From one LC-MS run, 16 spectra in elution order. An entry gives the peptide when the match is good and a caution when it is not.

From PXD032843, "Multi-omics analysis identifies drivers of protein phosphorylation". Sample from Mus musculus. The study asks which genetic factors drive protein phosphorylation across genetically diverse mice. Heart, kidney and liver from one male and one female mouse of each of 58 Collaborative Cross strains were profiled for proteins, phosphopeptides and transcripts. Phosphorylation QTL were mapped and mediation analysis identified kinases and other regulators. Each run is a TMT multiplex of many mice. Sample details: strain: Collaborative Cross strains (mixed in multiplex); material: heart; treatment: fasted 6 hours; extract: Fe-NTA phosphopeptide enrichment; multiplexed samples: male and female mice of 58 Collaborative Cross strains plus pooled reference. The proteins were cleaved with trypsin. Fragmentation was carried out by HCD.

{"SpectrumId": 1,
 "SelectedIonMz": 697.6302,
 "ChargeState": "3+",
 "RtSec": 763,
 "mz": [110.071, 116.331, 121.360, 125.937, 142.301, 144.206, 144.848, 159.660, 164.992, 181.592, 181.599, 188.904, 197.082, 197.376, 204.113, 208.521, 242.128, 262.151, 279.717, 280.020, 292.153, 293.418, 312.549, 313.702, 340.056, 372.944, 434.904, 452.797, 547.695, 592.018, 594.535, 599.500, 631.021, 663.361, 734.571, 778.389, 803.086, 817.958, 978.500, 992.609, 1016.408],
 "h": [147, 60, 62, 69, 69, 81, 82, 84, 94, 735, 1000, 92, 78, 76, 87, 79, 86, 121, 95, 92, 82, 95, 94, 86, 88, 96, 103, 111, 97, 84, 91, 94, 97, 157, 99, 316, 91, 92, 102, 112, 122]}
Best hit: (+304.21)-TGEADLSHTSS(+79.97)DDESR
Posterior probability: 35%
Also possible: (+304.21)-TGEADLSHTS(+79.97)SDDESR - 35%; (+304.21)-TGEADLSHT(+79.97)SSDDESR - 15%
Source protein: Obscurin (Obscn, A2AAJ9)
Matched peaks (best match): 262.15 [y2+], 663.36 [b4+], 778.39 [b5+], 978.50 [b7+], 110.07 [imm H]

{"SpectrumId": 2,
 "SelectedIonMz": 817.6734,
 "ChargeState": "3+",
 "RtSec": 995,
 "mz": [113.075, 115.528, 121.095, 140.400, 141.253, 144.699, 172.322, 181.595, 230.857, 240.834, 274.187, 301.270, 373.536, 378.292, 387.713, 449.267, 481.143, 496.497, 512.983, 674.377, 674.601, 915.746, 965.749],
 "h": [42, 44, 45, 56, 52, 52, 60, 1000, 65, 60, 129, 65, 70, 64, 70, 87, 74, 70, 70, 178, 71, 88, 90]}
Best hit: (+304.21)-SGPQC(+57.02)SS(+79.97)PTC(+57.02)QEETEDVR
Posterior probability: 40%
Also possible: (+304.21)-SGPQC(+57.02)S(+79.97)SPTC(+57.02)QEETEDVR - 10%; (+304.21)-SGPQC(+57.02)SSPTC(+57.02)QEET(+79.97)EDVR - 5%
Matched peaks (best match): 274.19 [y2+], 449.27 [b2+], 674.38 [b4+]

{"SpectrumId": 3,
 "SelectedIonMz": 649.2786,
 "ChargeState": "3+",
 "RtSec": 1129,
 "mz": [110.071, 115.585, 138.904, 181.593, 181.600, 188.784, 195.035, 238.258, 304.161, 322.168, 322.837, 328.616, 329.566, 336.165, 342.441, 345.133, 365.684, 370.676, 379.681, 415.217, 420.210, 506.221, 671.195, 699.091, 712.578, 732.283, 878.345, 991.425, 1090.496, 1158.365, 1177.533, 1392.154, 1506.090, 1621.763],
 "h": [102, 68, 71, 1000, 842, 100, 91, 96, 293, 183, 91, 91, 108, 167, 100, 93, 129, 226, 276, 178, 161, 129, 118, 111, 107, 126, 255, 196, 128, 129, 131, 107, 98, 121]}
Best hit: (+304.21)-S(+79.97)C(+57.02)HSVLEQDSDER
Posterior probability: 99%
Elemental formula: C68[13C]7H122N21[15N]2O33PS | Backbone bonds with an ion: 6 of 12
Matched peaks: 304.16 [y2+], 506.22 [y4+], 878.35 [y7+], 991.43 [y8+], 1090.50 [y9+], 1177.53 [y10+], 732.28 [y6-NH3+], 336.17 [b3-H3PO4++], 379.68 [b4-H3PO4++], 110.07 [imm H]

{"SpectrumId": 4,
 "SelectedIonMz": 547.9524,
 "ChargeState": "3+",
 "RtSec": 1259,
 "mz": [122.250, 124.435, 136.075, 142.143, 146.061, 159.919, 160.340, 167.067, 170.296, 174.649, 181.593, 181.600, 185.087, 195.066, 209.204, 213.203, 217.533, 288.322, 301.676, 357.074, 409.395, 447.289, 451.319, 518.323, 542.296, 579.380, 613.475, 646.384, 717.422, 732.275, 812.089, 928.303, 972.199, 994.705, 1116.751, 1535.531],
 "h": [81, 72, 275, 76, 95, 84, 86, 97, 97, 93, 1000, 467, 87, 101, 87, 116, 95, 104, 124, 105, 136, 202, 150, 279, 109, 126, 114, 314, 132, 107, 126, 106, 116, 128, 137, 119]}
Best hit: (+304.21)-AAAQYSS(+79.97)QK(+304.21)
Posterior probability: 50%
Also possible: (+304.21)-AAAQYS(+79.97)SQK(+304.21) - 35%; (+304.21)-AAAQY(+79.97)SSQK(+304.21) - 10%
Source protein: Plakophilin-2 (Pkp2, Q9CQ73)
Matched peaks (best match): 451.32 [y1+], 579.38 [y2+], 447.29 [b2+], 518.32 [b3+], 646.38 [b4+], 136.08 [imm Y]

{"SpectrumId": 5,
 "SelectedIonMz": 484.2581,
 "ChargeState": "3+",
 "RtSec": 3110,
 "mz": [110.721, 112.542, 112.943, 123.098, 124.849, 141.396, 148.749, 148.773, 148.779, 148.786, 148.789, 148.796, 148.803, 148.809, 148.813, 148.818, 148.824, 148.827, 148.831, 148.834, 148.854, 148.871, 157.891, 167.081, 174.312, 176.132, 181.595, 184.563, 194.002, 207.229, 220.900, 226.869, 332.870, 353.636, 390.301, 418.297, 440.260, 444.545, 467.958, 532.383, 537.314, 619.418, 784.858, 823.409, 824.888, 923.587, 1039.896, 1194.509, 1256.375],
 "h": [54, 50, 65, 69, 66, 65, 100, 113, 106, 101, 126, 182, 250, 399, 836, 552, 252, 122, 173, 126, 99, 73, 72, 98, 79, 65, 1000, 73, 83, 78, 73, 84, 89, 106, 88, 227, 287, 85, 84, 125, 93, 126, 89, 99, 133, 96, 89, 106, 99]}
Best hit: (+304.21)-ILSES(+79.97)PPPAR
Posterior probability: 75%
Also possible: (+304.21)-ILS(+79.97)ESPPPAR - 15%
Source protein: Tripartite motif-containing protein 72 (Trim72, Q1XH17)
Matched peaks (best match): 440.26 [y4+], 537.31 [y5+], 418.30 [b1+], 390.30 [a1+]

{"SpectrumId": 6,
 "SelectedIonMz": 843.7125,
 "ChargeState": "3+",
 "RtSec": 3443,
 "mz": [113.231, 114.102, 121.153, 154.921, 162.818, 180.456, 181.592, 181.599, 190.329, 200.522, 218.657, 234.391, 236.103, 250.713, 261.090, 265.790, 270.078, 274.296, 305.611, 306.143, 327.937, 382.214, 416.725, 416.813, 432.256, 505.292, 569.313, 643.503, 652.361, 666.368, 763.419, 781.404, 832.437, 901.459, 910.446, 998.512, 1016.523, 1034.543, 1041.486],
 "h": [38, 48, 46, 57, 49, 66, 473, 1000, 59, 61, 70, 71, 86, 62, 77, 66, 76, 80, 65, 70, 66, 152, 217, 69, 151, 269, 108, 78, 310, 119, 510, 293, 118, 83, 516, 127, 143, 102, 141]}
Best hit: (+304.21)-EAFEEMEGTSPSS(+79.97)PPHSVAR
Posterior probability: 98%
Elemental formula: C98[13C]7H163N26[15N]2O40PS | Backbone bonds with an ion: 9 of 19 | Source protein: Tensin-1 (Tns1, E9Q0S6)
Matched peaks: 432.26 [y4+], 569.31 [y5+], 666.37 [y6+], 763.42 [y7+], 382.21 [y7++], 505.29 [b2+], 652.36 [b3+], 781.40 [b4+], 910.45 [b5+], 1041.49 [b6+], 832.44 [y8-H3PO4+], 416.73 [y8-H3PO4++], 1016.52 [y10-H3PO4+], 261.09 [internal EM]

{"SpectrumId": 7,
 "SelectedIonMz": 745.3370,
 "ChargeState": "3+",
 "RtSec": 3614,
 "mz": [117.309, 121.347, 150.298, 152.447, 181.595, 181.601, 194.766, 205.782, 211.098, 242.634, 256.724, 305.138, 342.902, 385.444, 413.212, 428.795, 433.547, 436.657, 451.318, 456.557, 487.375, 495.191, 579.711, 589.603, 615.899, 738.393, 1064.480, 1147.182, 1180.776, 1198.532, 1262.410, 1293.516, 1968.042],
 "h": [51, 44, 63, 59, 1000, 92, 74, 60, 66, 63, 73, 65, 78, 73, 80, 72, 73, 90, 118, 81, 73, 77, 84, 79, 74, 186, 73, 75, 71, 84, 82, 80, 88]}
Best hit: (+304.21)-S(+79.97)HSGS(+79.97)TFGTGLGDDK(+304.21)
Posterior probability: 10%
Also possible: (+304.21)-S(+79.97)HS(+79.97)GSTFGTGLGDDK(+304.21) - 10%; (+304.21)-S(+79.97)HSGSTFGT(+79.97)GLGDDK(+304.21) - 10%; (+304.21)-S(+79.97)HSGST(+79.97)FGTGLGDDK(+304.21) - 5%
Matched peaks (best match): 451.32 [y1+], 738.39 [y4+], 305.14 [b2++]

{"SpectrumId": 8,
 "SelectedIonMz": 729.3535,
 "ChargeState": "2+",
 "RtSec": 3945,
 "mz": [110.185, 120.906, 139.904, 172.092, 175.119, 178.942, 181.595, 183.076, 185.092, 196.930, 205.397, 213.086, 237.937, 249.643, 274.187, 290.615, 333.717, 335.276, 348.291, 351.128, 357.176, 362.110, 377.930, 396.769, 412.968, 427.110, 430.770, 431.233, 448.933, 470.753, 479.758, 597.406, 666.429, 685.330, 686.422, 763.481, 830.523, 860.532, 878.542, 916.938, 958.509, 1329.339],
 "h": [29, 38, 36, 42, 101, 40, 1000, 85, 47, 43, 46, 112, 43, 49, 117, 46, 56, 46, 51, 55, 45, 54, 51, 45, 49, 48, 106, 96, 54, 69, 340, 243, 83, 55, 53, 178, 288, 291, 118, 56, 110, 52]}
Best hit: (+42.01)-ASSPDPPS(+79.97)PLLVR
Posterior probability: 99%
Elemental formula: C61H101N16O23P | Backbone bonds with an ion: 5 of 12
Matched peaks: 175.12 [y1+], 274.19 [y2+], 597.41 [y5+], 431.23 [y7++], 958.51 [y8+], 479.76 [y8++], 666.43 [y6-H3PO4+], 333.72 [y6-H3PO4++], 763.48 [y7-H3PO4+], 860.53 [y8-H3PO4+], 430.77 [y8-H3PO4++], 470.75 [y8-H2O++], 183.08 [b2-H2O+], 185.09 [internal SP], 213.09 [internal PD], 362.11 [internal PPS(+79.97)], 685.33 [internal PPS(+79.97)PLL]

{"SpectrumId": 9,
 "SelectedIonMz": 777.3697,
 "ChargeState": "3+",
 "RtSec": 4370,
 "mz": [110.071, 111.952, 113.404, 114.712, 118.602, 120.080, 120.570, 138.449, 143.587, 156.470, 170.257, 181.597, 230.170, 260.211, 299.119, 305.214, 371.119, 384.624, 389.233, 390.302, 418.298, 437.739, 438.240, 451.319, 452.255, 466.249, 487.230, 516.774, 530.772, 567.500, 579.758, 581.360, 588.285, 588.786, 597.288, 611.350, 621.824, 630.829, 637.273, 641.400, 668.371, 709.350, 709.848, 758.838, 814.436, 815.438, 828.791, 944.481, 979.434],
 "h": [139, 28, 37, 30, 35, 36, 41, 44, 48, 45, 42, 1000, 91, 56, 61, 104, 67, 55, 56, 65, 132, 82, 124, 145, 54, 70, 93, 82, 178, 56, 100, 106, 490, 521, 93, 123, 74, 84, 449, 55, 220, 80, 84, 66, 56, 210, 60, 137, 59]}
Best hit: (+304.21)-IYS(+79.97)HSGEDIEFGC(+57.02)K(+304.21)
Posterior probability: 50%
Also possible: (+304.21)-IYSHS(+79.97)GEDIEFGC(+57.02)K(+304.21) - 50%
Source protein: Complement factor H (Cfh, P06909)
Matched peaks (best match): 451.32 [y1+], 611.35 [y2+], 668.37 [y3+], 815.44 [y4+], 944.48 [y5+], 418.30 [b1+], 581.36 [b2+], 579.76 [b7++], 637.27 [b8++], 437.74 [b5-H3PO4++], 466.25 [b6-H3PO4++], 530.77 [b7-H3PO4++], 588.29 [b8-H3PO4++], 709.35 [b10-H3PO4++], 390.30 [a1+], 110.07 [imm H], 120.08 [imm F], 305.21 [cleaved tag], 588.79 [b8-H3PO4++ isotope], 709.85 [b10-H3PO4++ isotope]

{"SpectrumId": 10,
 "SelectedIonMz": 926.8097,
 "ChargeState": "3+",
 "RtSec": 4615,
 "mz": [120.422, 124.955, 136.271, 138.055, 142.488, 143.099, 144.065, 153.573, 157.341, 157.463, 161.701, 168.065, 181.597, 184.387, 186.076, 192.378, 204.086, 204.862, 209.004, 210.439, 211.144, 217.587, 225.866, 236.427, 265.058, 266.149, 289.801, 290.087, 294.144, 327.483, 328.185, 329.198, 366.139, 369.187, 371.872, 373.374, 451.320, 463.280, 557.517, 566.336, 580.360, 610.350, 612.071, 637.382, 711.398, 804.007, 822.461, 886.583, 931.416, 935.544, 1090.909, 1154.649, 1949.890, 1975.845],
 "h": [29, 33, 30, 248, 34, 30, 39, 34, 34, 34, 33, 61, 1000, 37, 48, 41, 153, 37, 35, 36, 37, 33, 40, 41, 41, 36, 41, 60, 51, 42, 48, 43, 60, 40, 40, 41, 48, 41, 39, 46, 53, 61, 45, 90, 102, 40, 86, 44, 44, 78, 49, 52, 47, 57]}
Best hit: (+304.21)-SAFTPATATGSS(+79.97)PSPVLGQGEK(+304.21)
Posterior probability: 35%
Also possible: (+304.21)-SAFTPATATGSSPS(+79.97)PVLGQGEK(+304.21) - 30%; (+304.21)-SAFTPATATGS(+79.97)SPSPVLGQGEK(+304.21) - 10%; (+304.21)-SAFTPAT(+79.97)ATGSSPSPVLGQGEK(+304.21) - 5%
Source protein: Intersectin-1 (Itsn1, Q9Z0R4)
Matched peaks (best match): 451.32 [y1+], 580.36 [y2+], 637.38 [y3+], 822.46 [y5+], 935.54 [y6+], 566.34 [y8++], 463.28 [b2+], 610.35 [b3+], 711.40 [b4+]

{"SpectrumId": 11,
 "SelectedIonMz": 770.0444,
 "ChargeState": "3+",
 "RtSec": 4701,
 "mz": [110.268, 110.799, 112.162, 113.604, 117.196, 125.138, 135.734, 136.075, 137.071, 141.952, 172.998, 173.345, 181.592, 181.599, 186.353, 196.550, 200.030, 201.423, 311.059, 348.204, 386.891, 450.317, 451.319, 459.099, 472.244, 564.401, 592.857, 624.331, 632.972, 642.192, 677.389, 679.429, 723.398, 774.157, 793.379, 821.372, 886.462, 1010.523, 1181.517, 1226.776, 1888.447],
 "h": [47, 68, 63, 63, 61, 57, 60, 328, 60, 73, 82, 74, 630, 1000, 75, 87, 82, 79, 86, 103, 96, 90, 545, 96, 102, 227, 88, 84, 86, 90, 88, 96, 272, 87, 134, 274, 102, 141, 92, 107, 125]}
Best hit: (+304.21)-YS(+79.97)SVYGASVSDEDLK(+304.21)
Posterior probability: 55%
Also possible: (+304.21)-YSS(+79.97)VYGASVSDEDLK(+304.21) - 45%
Source protein: MICOS complex subunit Mic19 (Chchd3, Q9CRB9)
Matched peaks (best match): 451.32 [y1+], 564.40 [y2+], 679.43 [y3+], 1010.52 [y6+], 821.37 [b4+], 624.33 [b3-H3PO4+], 723.40 [b4-H3PO4+], 886.46 [b5-H3PO4+], 1181.52 [b8-H2O+], 793.38 [a4+], 136.08 [imm Y]

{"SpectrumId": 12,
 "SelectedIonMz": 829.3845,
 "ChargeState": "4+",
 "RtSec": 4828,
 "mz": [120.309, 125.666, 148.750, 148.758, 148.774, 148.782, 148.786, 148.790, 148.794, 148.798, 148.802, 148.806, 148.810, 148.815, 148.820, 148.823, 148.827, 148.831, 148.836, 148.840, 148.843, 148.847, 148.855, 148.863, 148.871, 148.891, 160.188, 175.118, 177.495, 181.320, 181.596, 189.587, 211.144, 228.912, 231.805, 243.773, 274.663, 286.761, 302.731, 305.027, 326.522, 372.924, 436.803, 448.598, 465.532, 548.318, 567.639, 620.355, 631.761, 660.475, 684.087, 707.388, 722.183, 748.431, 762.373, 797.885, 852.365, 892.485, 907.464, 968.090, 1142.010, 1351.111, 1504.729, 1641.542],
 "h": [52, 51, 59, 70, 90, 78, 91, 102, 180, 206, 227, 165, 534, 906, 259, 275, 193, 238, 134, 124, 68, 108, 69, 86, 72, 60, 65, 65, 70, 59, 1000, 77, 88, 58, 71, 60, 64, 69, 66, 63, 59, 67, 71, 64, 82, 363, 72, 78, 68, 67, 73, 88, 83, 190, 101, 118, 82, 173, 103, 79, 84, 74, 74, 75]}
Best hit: (+304.21)-SLDSAETYSQHAQS(+79.97)LDGTM(+15.99)GSSIPLYR
Posterior probability: 45%
Also possible: (+304.21)-SLDSAETYSQHAQSLDGT(+79.97)M(+15.99)GSSIPLYR - 30%; (+304.21)-SLDSAETY(+79.97)SQHAQSLDGTM(+15.99)GSSIPLYR - 10%
Source protein: Sorbin and SH3 domain-containing protein 2 (Sorbs2, Q3UTJ2)
Matched peaks (best match): 175.12 [y1+], 548.32 [y4+], 274.66 [y4++], 748.43 [y6+], 892.49 [y8+], 620.36 [b3+], 707.39 [b4+], 907.46 [b6+], 762.37 [b11++], 797.89 [b12++], 852.37 [y15-NH3++]

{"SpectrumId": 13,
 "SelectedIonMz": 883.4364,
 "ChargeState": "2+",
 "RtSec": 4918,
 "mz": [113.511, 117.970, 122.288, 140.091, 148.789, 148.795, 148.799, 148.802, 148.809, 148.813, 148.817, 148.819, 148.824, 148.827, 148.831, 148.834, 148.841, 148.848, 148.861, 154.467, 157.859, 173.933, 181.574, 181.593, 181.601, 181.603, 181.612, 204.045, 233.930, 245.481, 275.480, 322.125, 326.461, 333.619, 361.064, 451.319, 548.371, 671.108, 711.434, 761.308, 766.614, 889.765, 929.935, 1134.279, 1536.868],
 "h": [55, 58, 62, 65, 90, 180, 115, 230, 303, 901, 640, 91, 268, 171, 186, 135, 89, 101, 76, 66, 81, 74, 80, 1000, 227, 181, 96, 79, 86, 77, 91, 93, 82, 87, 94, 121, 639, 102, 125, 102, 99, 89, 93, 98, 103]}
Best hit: (+304.21)-SSS(+79.97)DFFYPK(+304.21)
Posterior probability: 35%
Also possible: (+304.21)-SS(+79.97)SDFFYPK(+304.21) - 30%; (+304.21)-S(+79.97)SSDFFYPK(+304.21) - 25%
Source protein: Actin-binding LIM protein 1 (Ablim1, Q8K4G5)
Matched peaks (best match): 451.32 [y1+], 548.37 [y2+], 711.43 [y3+], 761.31 [b4+]

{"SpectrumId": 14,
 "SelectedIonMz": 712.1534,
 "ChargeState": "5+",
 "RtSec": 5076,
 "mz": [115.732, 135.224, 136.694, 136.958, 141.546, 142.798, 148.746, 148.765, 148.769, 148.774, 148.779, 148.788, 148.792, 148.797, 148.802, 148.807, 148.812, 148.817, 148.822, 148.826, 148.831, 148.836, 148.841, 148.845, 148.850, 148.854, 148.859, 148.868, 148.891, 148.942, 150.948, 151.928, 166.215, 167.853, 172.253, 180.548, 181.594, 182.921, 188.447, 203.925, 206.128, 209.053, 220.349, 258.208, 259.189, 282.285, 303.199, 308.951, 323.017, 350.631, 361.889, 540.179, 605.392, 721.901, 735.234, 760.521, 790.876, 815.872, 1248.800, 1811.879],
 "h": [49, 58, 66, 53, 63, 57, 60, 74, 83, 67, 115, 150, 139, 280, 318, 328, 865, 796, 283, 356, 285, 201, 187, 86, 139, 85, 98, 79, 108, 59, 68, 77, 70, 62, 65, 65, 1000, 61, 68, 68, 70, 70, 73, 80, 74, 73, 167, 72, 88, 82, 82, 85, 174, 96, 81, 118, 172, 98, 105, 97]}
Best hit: (+304.21)-DWRDETVGTTDLQQGIDPGAVS(+79.97)PEPGK(+304.21)
Posterior probability: 60%
Matched peaks: 605.39 [y3+], 303.20 [y3++], 790.88 [b11++]

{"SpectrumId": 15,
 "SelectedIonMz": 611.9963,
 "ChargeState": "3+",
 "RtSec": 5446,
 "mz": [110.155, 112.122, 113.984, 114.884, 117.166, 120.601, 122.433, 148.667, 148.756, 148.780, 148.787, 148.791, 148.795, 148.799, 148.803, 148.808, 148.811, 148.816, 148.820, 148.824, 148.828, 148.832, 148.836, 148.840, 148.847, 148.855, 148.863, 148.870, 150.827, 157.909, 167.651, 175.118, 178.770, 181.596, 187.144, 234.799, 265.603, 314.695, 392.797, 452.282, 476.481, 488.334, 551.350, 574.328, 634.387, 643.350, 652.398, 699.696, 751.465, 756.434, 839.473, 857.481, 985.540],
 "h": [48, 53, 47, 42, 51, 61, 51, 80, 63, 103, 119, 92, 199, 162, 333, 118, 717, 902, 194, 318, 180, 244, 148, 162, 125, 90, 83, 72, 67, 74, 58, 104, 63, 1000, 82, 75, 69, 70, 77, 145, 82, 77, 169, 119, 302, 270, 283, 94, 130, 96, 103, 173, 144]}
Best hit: (+304.21)-FVTVQTIS(+79.97)GTGALR
Posterior probability: 95%
Elemental formula: C72[13C]7H134N19[15N]2O26P | Backbone bonds with an ion: 6 of 13 | Source protein: Aspartate aminotransferase, mitochondrial (Got2, P05202)
Matched peaks: 175.12 [y1+], 574.33 [y6+], 452.28 [b1+], 551.35 [b2+], 652.40 [b3+], 751.47 [b4+], 643.35 [y7-H3PO4+], 756.43 [y8-H3PO4+], 857.48 [y9-H3PO4+], 985.54 [y10-H3PO4+], 634.39 [b3-H2O+]

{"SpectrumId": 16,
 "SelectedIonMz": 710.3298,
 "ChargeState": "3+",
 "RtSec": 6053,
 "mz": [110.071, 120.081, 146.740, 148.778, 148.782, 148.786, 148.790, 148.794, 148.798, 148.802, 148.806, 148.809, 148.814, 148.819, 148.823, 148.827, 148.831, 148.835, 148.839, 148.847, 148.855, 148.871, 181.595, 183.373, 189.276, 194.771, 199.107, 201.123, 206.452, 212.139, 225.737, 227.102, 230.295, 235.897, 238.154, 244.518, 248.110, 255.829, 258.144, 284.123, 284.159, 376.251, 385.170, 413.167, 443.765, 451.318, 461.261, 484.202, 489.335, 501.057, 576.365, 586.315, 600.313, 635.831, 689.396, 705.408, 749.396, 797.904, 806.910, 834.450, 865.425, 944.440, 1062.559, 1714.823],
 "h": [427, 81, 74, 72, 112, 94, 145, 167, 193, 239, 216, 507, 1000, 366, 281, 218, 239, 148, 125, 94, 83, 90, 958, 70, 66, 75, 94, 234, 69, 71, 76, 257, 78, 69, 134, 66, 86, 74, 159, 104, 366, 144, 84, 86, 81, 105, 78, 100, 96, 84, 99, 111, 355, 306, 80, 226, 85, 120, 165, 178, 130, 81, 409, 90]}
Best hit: (+304.21)-AISDELDHALNDMTS(+79.97)I
Posterior probability: 65%
Also possible: (+304.21)-AISDELDHALNDMT(+79.97)SI - 25%
Source protein: Tropomyosin alpha-3 chain (Tpm3, P21107)
Matched peaks (best match): 376.25 [b1+], 489.34 [b2+], 576.37 [b3+], 865.43 [b13++], 201.12 [y2-H3PO4+], 110.07 [imm H]